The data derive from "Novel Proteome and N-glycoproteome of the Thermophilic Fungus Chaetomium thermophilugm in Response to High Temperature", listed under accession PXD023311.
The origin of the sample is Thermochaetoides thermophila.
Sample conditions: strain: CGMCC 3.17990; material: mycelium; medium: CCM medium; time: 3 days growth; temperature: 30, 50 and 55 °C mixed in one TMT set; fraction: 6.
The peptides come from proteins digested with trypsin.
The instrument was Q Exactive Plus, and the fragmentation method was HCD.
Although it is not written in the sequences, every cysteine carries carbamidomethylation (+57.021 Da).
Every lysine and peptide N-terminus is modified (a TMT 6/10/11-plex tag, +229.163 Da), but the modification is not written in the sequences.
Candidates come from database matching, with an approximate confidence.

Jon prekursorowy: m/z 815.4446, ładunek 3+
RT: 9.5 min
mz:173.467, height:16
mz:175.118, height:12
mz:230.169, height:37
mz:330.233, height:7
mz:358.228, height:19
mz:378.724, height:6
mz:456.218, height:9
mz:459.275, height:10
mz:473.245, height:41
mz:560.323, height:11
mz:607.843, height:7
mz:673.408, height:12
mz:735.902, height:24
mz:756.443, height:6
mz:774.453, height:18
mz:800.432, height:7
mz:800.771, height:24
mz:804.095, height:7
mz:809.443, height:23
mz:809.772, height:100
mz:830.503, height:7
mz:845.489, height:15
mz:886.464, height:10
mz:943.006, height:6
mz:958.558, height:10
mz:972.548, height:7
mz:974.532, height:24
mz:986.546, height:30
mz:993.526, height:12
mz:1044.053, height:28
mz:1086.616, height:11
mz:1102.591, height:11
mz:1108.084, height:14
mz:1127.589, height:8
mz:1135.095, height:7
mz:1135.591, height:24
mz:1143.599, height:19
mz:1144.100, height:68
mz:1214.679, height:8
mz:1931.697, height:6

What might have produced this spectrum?
QTTLTAEQQQQQKPSNR 99%

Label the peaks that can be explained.
175.118 y1
473.245 y4
830.503 y5
958.558 y6
1086.616 y7
1214.679 y8
607.843 y8^2
735.902 y10^2
886.464 y13^2
943.006 y14^2
993.526 y15^2
1044.053 y16^2
358.228 b1
459.275 b2
560.323 b3
673.408 b4
774.453 b5
845.489 b6
974.532 b7
1102.591 b8
986.546 b13^2
456.218 y4-NH3
756.443 b5-H2O
330.233 a1
809.443 parent-H2O^3
809.772 parent-NH3^3
230.169 cleaved tag

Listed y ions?
y1, y4, y5, y6, y7, y8, y10, y13, y14, y15 and y16.

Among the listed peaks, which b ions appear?
b1, b2, b3, b4, b5, b6, b7, b8 and b13.

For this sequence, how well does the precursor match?
Theory gives m/z 815.4468; the error is then -2.7 ppm.